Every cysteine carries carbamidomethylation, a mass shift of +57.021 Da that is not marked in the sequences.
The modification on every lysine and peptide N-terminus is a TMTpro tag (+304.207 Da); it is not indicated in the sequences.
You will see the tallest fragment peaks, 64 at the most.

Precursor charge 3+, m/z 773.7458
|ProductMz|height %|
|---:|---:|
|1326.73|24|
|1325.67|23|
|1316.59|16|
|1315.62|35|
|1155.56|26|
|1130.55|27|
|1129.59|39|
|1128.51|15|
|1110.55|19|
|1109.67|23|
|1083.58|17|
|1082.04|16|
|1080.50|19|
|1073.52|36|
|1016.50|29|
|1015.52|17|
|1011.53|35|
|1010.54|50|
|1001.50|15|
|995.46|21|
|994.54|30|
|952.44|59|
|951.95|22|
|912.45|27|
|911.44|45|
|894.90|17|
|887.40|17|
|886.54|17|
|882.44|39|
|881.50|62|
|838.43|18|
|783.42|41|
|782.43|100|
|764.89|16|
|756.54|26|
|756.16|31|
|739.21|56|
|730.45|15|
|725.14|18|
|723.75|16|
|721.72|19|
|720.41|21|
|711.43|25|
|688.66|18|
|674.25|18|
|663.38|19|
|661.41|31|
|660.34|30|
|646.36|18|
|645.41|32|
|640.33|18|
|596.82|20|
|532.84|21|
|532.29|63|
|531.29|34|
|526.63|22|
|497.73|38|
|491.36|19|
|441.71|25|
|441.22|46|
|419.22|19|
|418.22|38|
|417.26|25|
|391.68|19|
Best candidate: GYDAAVLSEVVEHLDIER
Estimated probability: 99%
Theoretical neutral mass: 2318.2079 Da; Precursor mass error: +3.3 ppm; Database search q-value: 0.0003; Protein: Small RNA 2'-O-methyltransferase (KY5_6115, A0A291QI62); Location: 396-413; Protein's organism: Streptomyces formicae; Observed mass: 2318.216 Da; Order not fixed by the main ion series: G1-D3, A4-V6, S8-E9, E12-H13, I16-E17
Assignments: 391.68 = y6++ or b5++, 417.26 = y3, 532.29 = y4, 596.82 = b9-H2O++, 640.33 = b3, 645.41 = y5, 646.36 = y5 13C, 663.38 = y11++, 782.43 = y6 or b5, 838.43 = b13++, 881.50 = b6, 882.44 = b6 13C, 911.44 = y7, 912.45 = y7 13C, 952.44 = b15++, 994.54 = b7, 995.46 = b7 13C, 1010.54 = y8, 1011.53 = y8 13C, 1073.52 = b17++, 1109.67 = y9, 1110.55 = y9 13C, 1325.67 = y11

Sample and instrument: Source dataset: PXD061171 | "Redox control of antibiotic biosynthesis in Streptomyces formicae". The material is from Streptomyces formicae. Sample conditions: material: whole-cell biomass; medium: SFM agar; time: 5 days growth. enzyme=trypsin. Instrument: Orbitrap Eclipse, CID. The fragment scans are low resolution (about ±0.5 m/z).